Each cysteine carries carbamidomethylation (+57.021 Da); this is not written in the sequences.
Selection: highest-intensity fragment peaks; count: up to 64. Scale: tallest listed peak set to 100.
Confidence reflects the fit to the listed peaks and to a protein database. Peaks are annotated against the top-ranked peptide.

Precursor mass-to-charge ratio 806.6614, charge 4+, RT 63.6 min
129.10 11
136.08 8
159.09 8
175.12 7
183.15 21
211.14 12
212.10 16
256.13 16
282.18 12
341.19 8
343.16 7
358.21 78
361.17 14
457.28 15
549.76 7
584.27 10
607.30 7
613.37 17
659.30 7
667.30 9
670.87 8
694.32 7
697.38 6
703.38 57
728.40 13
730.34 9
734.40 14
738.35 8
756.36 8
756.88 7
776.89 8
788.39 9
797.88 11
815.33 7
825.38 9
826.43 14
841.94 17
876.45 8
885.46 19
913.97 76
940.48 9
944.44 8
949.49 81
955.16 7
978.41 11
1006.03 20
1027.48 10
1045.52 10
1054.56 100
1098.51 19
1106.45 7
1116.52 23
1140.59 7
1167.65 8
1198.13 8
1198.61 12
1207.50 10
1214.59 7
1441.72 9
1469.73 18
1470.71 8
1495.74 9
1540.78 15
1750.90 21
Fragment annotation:
  358.21 y3 +PNK
  457.28 y4 +V
  613.37 y6 +GV
  728.40 y7 +D
  1167.65 y12
  734.40 y15²⁺ +GSR
  841.94 y17²⁺ +SQ
  885.46 y18²⁺ +S
  913.97 y19²⁺ +G
  949.49 y20²⁺ +A
  1006.03 y21²⁺ +L
  1054.56 y22²⁺ +P
  703.38 y22³⁺
  1140.59 y24²⁺ +TA
  1198.13 y25²⁺ +D
  955.16 y30³⁺
  361.17 b4
  659.30 b7 +PNS
  730.34 b8 +A
  944.44 b10 +VD
  1116.52 b12 +TA
  129.10 y1-H2O
  341.19 y3-NH3
  697.38 y14-NH3²⁺
  876.45 y18-H2O²⁺
  940.48 y20-H2O²⁺
  256.13 b3-H2O
  343.16 b4-H2O
  1027.48 b11-H2O
  1098.51 b12-H2O
  183.15 internal PL-CO
  211.14 internal PL
  212.10 internal PN
  282.18 internal APL
  584.27 internal PNSAVD
What it could be:
1) SSVSPNSAVDTAPLAGSSQGSRPATAVDGVVPNK - 99%
PTMs: none
Monoisotopic mass: 3222.6117 Da
Precursor error: +1.5 ppm
Share of listed intensity explained: 73%

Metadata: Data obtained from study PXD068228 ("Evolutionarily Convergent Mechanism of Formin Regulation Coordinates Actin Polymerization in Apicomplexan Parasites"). Organism of origin: Toxoplasma gondii ME49. Recorded for this sample: strain: ME49; extract: in-gel tryptic digest. Proteolytic enzyme: trypsin. The spectra were recorded on Orbitrap Eclipse.